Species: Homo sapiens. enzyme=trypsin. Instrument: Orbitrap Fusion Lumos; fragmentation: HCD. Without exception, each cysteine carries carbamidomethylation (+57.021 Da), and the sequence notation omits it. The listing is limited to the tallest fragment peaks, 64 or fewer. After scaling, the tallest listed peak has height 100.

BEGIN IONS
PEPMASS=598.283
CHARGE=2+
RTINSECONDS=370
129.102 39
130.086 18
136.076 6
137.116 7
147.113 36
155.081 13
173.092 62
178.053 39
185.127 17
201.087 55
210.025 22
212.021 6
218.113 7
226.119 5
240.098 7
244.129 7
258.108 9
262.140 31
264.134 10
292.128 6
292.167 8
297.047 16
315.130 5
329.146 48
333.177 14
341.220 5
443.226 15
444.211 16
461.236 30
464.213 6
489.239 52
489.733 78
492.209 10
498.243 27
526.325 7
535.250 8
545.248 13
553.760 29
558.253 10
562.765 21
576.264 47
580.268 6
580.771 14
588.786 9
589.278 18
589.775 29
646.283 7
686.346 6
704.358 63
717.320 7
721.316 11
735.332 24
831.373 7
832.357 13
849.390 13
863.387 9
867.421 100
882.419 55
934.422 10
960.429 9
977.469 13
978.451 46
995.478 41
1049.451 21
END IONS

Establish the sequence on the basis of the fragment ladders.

The neutral mass calculated from the precursor m/z 598.283 and charge 2+ is 1194.551 Da.

y series from the C-terminal end, starting value H2O + H+ (19.018):
y1 147.113: +128.095 = K
y2 262.140: +115.027 = D
y3 333.177: +71.037 = A
y4 461.236: +128.059 = Q
y5 576.264: +115.028 = D
y6 704.358: +128.094 = K
y7 867.421: +163.063 = Y
y8 995.478: +128.057 = Q
Gap between the last y ion and the whole peptide (MH+): 200.08 = a gap consistent with A + E

b fragments, read from the N-terminus, starting with one proton (1.007):
b2 201.087: +200.080 = a gap consistent with A + E
b3 329.146: +128.059 = Q
b4 492.209: +163.063 = Y
b6 735.332: +243.123 = a gap consistent with D + K, or R + S
b7 863.387: +128.055 = Q
b8 934.422: +71.035 = A
b9 1049.451: +115.029 = D
From the final b ion to the full peptide (MH+, water subtracted): 128.10 = K

These singly charged ions give only part of the sequence: (200.080 Da)QYKDQADK.

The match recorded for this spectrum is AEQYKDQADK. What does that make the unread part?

AE weighs 200.080, for the gap of 200.080.
Its calculated mass is 1194.552 Da, and the precursor gives 1194.551.

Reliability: secure
Peak annotations: 867.421: y7+; 489.733: y8-NH3++; 704.358: y6+; 173.092: a2+; 201.087: b2+; 489.239: y8-H2O++; 329.146: b3+; 576.264: y5+; 978.451: y8-NH3+; 995.478: y8+; 129.102: y1-H2O+; 147.113: y1+; 262.140: y2+; 461.236: y4+; 553.760: y9-H2O++; 589.775: parent-NH3++; 498.243: y8++; 735.332: b6+; 562.765: y9++; 1049.451: b9+; 589.278: parent-H2O++; 130.086: y1-NH3+; 444.211: y4-NH3+; 443.226: y4-H2O+; 333.177: y3+; 977.469: y8-H2O+; 558.253: y5-H2O+; 264.134: QY-CO internal; 492.209: b4+; 934.422: b8+; 863.387: b7+; 258.108: EQ internal; 292.167: YK internal; 535.250: QYKD internal; 717.320: b6-H2O+; 244.129: y2-H2O+; 240.098: EQ-H2O internal; 292.128: QY internal; 464.213: a4+; 136.076: immonium Y; 686.346: y6-H2O+; 315.130: DQA internal